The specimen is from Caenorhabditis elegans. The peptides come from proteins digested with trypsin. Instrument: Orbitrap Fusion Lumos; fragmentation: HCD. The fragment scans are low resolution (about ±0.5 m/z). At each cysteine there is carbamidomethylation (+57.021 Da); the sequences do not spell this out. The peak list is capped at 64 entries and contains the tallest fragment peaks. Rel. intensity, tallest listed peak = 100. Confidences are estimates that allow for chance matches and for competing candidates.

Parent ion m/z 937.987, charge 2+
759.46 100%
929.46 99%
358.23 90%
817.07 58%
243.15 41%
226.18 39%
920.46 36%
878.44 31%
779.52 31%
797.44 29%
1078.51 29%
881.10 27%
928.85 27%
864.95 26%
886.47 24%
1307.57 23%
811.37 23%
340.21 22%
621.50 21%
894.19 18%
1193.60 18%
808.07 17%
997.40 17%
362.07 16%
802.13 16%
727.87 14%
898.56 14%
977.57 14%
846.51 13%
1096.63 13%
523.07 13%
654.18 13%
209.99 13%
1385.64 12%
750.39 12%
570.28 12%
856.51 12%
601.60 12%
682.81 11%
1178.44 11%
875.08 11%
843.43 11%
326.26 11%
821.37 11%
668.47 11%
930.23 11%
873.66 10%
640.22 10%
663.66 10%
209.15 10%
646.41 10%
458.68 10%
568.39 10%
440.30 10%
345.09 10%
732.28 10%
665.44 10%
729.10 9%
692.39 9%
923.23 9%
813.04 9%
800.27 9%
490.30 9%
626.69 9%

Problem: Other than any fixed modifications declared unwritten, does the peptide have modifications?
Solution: No, none to report.

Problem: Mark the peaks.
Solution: {"226.18": "b2-NH3+", "243.15": "b2+", "340.21": "b3-H2O+", "345.09": "y3-NH3+", "358.23": "b3+", "362.07": "y3+", "490.30": "y4+", "568.39": "b5+", "621.50": "y5+", "665.44": "b6-NH3+", "692.39": "y6+", "759.46": "y14++", "779.52": "y7+", "797.44": "b7+", "817.07": "y15++", "878.44": "y8+", "881.10": "y16++", "898.56": "b8+", "928.85": "precursor-H2O++", "977.57": "y9+", "997.40": "b9+", "1078.51": "y10+ or b10-H2O+", "1096.63": "b10+", "1193.60": "y11+", "1307.57": "y12+", "1385.64": "b13+"}

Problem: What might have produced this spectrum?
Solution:
#1 NKDPLNDTVVSAMKQSK	99%

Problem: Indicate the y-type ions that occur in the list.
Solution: y3, y4, y5, y6, y7, y8, y9, y11, y12, y14, y15 and y16.

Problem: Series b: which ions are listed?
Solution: b2, b3, b5, b7, b8, b9, b10 and b13.

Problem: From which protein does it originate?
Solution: Myosin-4 (unc-54, P02566), residues 597 to 613.

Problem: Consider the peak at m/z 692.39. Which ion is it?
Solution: The ion at m/z 692.39 is y6+, corresponding to the last 6 residues (AMKQSK), charge 1+.